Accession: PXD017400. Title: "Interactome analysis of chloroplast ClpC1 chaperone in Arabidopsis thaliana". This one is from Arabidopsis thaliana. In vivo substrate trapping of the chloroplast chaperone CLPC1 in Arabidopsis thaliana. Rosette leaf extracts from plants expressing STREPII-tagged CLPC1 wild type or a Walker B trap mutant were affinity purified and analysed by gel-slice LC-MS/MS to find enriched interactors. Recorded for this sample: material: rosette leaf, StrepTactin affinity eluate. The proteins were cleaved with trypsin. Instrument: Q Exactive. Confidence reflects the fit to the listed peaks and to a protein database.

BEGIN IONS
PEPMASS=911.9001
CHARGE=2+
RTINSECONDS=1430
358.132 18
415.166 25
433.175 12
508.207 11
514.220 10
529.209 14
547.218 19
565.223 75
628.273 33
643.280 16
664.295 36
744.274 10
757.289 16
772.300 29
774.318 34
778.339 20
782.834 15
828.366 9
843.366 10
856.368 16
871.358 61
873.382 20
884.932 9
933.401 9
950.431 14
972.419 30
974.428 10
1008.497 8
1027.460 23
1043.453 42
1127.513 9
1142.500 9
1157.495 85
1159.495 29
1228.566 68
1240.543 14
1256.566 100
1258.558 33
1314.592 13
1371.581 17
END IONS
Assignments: 508.207 [y6]; 565.223 [y7 +G]; 664.295 [y8 +V]; 778.339 [y9 +N]; 950.431 [y11 +TA]; 774.318 [b7]; 873.382 [b8 +V]; 974.428 [b9 +T]; 1159.495 [b11 +AN]; 1258.558 [b12 +V]; 433.175 [y5-H2O]; 547.218 [y7-H2O]; 933.401 [y11-NH3]; 757.289 [b7-NH3]; 856.368 [b8-NH3]; 1027.460 [b10-H2O]; 1142.500 [b11-NH3]; 1240.543 [b12-H2O]
Peptide call: MVGENNEVTANVGGGSSSN (90%)
Formula: C70H115N23O32S
Precursor mass error: +3.1 ppm
Share of listed intensity explained: 39%
Bond coverage: 7 of 18
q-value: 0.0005
From protein: Chaperone protein ClpC1, chloroplastic (CLPC1, Q9FI56)
Taxon: Arabidopsis thaliana
Neutral mass: 1821.786 Da